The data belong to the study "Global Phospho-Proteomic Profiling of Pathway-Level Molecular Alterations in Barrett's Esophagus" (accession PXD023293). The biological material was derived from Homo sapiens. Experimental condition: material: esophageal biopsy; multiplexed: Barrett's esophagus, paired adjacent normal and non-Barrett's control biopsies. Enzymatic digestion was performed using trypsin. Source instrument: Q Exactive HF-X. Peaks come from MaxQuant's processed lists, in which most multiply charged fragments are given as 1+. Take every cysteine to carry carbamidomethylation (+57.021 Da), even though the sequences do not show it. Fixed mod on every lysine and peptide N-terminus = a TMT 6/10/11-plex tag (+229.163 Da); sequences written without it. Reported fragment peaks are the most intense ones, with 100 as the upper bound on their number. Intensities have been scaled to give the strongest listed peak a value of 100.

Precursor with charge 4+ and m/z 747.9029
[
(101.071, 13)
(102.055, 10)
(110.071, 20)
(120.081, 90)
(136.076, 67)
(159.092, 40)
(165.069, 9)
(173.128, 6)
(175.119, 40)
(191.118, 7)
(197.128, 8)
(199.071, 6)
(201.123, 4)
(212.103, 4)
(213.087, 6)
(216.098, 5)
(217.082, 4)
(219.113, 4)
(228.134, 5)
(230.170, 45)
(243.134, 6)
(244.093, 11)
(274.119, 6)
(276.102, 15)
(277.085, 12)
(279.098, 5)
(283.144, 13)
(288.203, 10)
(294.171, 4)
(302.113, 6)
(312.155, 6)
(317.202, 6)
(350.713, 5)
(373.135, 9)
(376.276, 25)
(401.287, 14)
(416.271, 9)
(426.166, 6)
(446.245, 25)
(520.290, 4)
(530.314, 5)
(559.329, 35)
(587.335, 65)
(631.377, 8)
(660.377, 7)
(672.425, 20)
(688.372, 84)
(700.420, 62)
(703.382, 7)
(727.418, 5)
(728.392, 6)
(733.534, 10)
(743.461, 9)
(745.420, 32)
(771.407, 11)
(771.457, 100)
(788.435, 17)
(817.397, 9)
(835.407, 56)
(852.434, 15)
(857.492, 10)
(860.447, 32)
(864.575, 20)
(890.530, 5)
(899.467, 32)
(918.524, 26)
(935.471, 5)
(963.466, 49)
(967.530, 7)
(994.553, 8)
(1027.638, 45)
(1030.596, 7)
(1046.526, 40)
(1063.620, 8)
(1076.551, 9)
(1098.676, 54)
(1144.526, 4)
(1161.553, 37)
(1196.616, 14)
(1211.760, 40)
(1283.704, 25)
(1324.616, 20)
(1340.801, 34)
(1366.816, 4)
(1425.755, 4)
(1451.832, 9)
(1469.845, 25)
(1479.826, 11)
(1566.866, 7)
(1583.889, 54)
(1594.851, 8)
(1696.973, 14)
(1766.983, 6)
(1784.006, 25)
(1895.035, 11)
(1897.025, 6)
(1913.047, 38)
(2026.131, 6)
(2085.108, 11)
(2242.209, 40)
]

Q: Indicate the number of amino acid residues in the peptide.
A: The peptide is 19 residues long.

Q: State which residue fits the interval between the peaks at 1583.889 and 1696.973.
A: Between the peaks lies a gap of 113.084, matching leucine or isoleucine (L/I), for which the residue mass is 113.084.

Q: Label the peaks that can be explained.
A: y1 at 376.276; y2 at 733.534; y3 at 864.575; y4 at 1027.638; y5 at 1098.676; y6 at 1211.760; y7 at 1340.801; y8 at 1469.845; y9 at 1583.889; y10 at 1696.973; y11 at 1784.006; y12 at 1913.047; y13 at 2026.131; b2 at 446.245; b3 at 559.329; b4 at 688.372; b5 at 835.407; b6 at 963.466; b7 at 1076.551; y8-H2O at 1451.832; y9-NH3 at 1566.866; y11-NH3 at 1766.983; y12-H2O at 1895.035; b5-CH4SO at 771.407; b5-H2O at 817.397; b6-CH4SO at 899.467; a4 at 660.377; a6 at 935.471; internal-NEE at 373.135; imm. Q at 101.071; imm. E at 102.055; imm. Y at 136.076; whole tag at 230.170

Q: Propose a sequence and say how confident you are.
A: TDLEM(ox)QIESLNEELAYMKK [0.99]

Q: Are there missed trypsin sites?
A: 1, namely after K18.

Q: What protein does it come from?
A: Keratin, type I cytoskeletal 12 (KRT12, Q99456), residues 247 to 265; the same sequence is also encoded elsewhere (other genes: 1).